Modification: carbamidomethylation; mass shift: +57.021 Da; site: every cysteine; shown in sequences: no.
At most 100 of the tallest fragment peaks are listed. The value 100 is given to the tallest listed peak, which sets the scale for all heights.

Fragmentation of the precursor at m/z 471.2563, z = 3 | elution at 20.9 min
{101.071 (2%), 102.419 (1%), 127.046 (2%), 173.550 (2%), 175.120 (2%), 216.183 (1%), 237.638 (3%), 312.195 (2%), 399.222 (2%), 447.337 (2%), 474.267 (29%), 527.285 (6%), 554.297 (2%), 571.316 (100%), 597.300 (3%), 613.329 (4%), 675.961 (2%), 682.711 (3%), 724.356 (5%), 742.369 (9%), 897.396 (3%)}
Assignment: TPLSAGSQVPPTTR
Probability: 0.98
Not ruled out: nothing close
PTMs: none
Calculated mass: 1410.7467 Da
Precursor mass error: +0.3 ppm
Protein's organism: Acanthamoeba castellanii
Precursor neutral mass: 1410.747 Da
Peak identities: 571.32 = y5 | 474.27 = y4 | 742.37 = b8 | 527.29 = b6 | 724.36 = b8-H2O | 237.64 = y4²⁺ | 175.12 = y1 | 312.20 = b3 | 554.30 = y5-NH3 | 399.22 = b4 | 101.07 = immonium Q

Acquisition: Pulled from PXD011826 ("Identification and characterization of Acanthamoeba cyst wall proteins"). The origin of the sample is Acanthamoeba castellanii str. Neff. Sample details: strain: Neff; material: purified mature cyst walls. Digestion was done with trypsin.